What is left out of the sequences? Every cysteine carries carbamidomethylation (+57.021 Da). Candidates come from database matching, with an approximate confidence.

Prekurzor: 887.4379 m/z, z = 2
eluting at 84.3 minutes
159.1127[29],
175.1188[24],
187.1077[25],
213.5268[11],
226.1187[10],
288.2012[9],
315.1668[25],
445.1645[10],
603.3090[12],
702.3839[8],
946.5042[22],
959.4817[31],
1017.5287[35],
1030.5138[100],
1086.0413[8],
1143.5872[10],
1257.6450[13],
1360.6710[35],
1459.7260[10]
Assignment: SVSDQNIAEQVADELR
Reliability: secure
Precursor mass error: +4.0 ppm
Bonds covered: 9 of 15
Precursor neutral mass: 1772.861 Da
Order not shown by the fragments: S1-V2, S3-Q5, E9-Q10, A12-E14
Annotation: 159.1127 [a2], 175.1188 [y1], 187.1077 [b2], 288.2012 [y2], 445.1645 [int. SDQN], 603.3090 [y5], 702.3839 [y6], 959.4817 [y8], 1030.5138 [y9], 1143.5872 [y10], 1257.6450 [y11]

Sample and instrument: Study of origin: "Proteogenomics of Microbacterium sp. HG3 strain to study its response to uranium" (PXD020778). Sample: Microbacterium sp. Digestion: trypsin. Measurements were performed with Q Exactive HF as the instrument.